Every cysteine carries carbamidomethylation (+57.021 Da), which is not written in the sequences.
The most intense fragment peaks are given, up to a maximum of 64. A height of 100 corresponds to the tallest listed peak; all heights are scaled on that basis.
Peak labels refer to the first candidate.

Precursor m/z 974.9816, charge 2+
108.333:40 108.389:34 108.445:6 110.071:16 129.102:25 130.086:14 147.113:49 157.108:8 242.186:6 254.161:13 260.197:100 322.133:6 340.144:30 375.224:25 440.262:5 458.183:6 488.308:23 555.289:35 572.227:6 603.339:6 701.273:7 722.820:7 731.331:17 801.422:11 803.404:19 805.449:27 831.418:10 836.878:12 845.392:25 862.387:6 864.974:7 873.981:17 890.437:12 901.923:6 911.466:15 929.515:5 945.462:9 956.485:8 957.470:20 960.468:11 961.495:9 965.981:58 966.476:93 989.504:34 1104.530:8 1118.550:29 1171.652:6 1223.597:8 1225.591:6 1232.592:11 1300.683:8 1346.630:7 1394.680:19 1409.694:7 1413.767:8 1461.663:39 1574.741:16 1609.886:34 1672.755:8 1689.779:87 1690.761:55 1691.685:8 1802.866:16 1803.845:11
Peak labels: 147.113 (y1 +K); 260.197 (y2 +I); 375.224 (y3 +D); 488.308 (y4 +L); 603.339 (y5 +D); 831.418 (y7 +NN); 960.468 (y8 +E); 1394.680 (y12); 254.161 (b2 +RP); 440.262 (b4 +SV); 555.289 (b5 +D); 803.404 (b7 +TF); 890.437 (b8 +S); 989.504 (b9 +V); 1118.550 (b10 +E); 1232.592 (b11 +N); 1346.630 (b12 +N); 1461.663 (b13 +D); 731.331 (b13 2+); 1574.741 (b14 +L); 1689.779 (b15 +D); 845.392 (b15 2+); 1802.866 (b16 +I); 901.923 (b16 2+); 129.102 (y1-H2O); 130.086 (y1-NH3); 242.186 (y2-H2O); 722.820 (b13-NH3 2+); 1672.755 (b15-NH3); 836.878 (b15-NH3 2+); 965.981 (precursor-H2O 2+); 966.476 (precursor-NH3 2+)
Candidate sequences:
  RPSVDTFSVENNDLDIK - 99%
PTMs: none; Chemical formula: C83H133N23O31; Monoisotopic mass: 1947.9538 Da; Explained intensity: 65%; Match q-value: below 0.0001; Protein: Phenylalanine--tRNA ligase beta subunit (pheT, A0A6N2S8Z9); Observed mass: 1947.949 Da
Further peaks fit a co-eluting peptide: AMHPVLEELKGQIGEAAR (2+), giving 340.144 (b3); 801.422 (y8); 929.515 (y9); 1300.683 (y12); 1413.767 (y13); 1609.886 (y15)

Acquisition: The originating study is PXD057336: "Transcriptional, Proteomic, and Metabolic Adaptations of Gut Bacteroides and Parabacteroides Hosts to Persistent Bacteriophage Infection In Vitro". Cleavage enzyme: trypsin. Mass spectrometer Orbitrap Exploris 480, fragmentation HCD.